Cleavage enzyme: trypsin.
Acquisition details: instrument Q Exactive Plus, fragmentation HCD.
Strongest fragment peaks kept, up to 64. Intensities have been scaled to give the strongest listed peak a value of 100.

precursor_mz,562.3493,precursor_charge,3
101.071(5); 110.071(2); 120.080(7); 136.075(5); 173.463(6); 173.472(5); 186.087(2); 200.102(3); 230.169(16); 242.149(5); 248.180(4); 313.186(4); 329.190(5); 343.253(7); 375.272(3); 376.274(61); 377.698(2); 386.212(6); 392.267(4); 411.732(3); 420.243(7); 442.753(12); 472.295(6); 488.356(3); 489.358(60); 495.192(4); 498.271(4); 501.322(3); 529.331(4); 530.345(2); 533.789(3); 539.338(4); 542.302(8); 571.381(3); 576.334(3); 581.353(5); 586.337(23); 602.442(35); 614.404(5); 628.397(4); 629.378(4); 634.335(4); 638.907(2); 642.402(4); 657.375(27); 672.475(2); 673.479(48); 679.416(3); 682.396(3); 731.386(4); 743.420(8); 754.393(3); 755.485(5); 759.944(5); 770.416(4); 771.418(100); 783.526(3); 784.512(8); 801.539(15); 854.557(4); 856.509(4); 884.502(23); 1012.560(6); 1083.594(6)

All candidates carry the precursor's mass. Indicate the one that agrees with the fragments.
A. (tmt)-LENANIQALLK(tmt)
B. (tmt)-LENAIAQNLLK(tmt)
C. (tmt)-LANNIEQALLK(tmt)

Option A: (tmt)-LENANIQALLK(tmt). Matched fragment ions of the b and y series: 13 for A, 8 for B and 9 for C.

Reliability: near certain
Labelled peaks:
101.071: immonium Q
186.087: internal NA
200.102: internal QA
230.169: tag ion
242.149: internal IQ
313.186: internal IQA
343.253: b1
376.274: y1
472.295: b2
489.358: y2
586.337: b3
602.442: y3
629.378: a4
657.375: b4
673.479: y4
743.420: a5
754.393: b5-NH3
771.418: b5
784.512: y5-NH3
801.539: y5
856.509: a6
884.502: b6
1012.560: b7
1083.594: b8